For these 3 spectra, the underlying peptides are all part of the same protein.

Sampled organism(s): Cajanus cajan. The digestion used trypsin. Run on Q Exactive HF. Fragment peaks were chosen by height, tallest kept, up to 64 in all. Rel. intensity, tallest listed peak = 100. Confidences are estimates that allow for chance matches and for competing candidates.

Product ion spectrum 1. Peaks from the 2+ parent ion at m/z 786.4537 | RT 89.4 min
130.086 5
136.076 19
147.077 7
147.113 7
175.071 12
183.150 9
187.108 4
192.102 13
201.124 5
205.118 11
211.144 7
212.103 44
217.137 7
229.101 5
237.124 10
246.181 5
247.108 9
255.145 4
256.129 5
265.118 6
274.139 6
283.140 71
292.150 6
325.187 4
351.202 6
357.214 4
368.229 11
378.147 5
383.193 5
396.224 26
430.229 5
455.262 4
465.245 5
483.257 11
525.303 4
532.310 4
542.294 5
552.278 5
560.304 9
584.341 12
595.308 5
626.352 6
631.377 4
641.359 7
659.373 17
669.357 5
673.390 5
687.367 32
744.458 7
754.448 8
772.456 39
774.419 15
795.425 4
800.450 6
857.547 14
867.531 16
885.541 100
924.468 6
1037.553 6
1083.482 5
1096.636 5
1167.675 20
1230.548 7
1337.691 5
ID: KTSGSVVLIPNALSSV [almost certain]
Peaks accounted for: 205.118 y(2); 292.150 y(3); 687.367 y(7); 800.450 y(8); 560.304 b(6); 659.373 b(7); 772.456 b(8); 885.541 b(9); 1096.636 b(11); 1167.675 b(12); 584.341 b(12)++; 187.108 y(2)-H2O; 274.139 y(3)-H2O; 669.357 y(7)-H2O; 542.294 b(6)-H2O; 641.359 b(7)-H2O; 754.448 b(8)-H2O; 867.531 b(9)-H2O; 532.310 a(6); 631.377 a(7); 744.458 a(8); 857.547 a(9); 147.077 int. SS-CO; 175.071 int. SS; 183.150 int. IP-CO; 201.124 int. LS; 211.144 int. IP; 212.103 int. PN; 283.140 int. PNA; 325.187 int. IPN; 396.224 int. IPNA; 483.257 int. PNALS
Probably co-isolated: YTMIEGDPLGDKLESIGYEVK, charge 3, m/z 786.39; its peaks: 147.113 y(1); 246.181 y(2); 265.118 b(2); 595.308 y(5); 795.425 y(7); 924.468 y(8); 1037.553 y(9); 1337.691 y(12)

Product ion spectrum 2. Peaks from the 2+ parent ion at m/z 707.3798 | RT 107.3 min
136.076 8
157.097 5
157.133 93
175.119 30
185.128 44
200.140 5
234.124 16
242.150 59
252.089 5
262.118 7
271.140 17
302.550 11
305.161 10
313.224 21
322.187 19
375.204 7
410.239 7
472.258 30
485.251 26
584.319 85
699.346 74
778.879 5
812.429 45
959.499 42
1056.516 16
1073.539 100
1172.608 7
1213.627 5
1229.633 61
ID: AIGVNFIDVYFR [almost certain]
Peaks accounted for: 175.119 y(1); 322.187 y(2); 485.251 y(3); 584.319 y(4); 699.346 y(5); 812.429 y(6); 959.499 y(7); 1073.539 y(8); 1172.608 y(9); 1229.633 y(10); 185.128 b(2); 242.150 b(3); 305.161 y(2)-NH3; 1056.516 y(8)-NH3; 157.133 a(2); 157.097 int. GV; 234.124 int. NF-CO; 262.118 int. NF; 271.140 int. GVN; 375.204 int. NFI; 136.076 immonium Y

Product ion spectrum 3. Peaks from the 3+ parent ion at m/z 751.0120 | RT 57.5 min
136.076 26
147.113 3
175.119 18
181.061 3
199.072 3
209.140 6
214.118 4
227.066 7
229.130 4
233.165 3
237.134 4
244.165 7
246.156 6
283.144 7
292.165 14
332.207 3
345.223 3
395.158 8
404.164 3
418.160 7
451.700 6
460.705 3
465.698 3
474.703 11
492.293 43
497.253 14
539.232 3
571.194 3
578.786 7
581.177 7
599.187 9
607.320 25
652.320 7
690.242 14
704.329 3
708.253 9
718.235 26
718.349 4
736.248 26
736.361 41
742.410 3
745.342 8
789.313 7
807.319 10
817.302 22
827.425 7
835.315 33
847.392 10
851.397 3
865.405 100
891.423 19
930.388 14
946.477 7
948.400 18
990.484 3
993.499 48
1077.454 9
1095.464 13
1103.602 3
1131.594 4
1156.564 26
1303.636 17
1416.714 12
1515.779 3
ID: EDGC(cam)HHVIFYKEEDFVAR [almost certain]
Peaks accounted for: 175.119 y(1); 246.156 y(2); 345.223 y(3); 492.293 y(4); 607.320 y(5); 736.361 y(6); 865.405 y(7); 993.499 y(8); 497.253 y(8)++; 1156.564 y(9); 578.786 y(9)++; 1303.636 y(10); 652.320 y(10)++; 1416.714 y(11); 1515.779 y(12); 599.187 b(5); 736.248 b(6); 835.315 b(7); 418.160 b(7)++; 948.400 b(8); 474.703 b(8)++; 1095.464 b(9); 229.130 y(2)-NH3; 718.349 y(6)-H2O; 847.392 y(7)-H2O; 227.066 b(2)-H2O; 581.177 b(5)-H2O; 718.235 b(6)-H2O; 817.302 b(7)-H2O; 930.388 b(8)-H2O; 465.698 b(8)-H2O++; 1077.454 b(9)-H2O; 539.232 b(9)-H2O++; 571.194 a(5); 708.253 a(6); 807.319 a(7); 745.342 prec-NH3+++; 209.140 int. HV-CO; 237.134 int. HV; 292.165 int. YK; 136.076 immonium Y

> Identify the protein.
Probable quinone oxidoreductase (KK1_028210, A0A151S5F2).

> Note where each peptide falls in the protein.
AIGVNFIDVYFR (37-48), EDGCHHVIFYKEEDFVAR (183-200), KTSGSVVLIPNALSSV (315-330).

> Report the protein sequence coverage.
That is 46 of 330 residues, so 14%.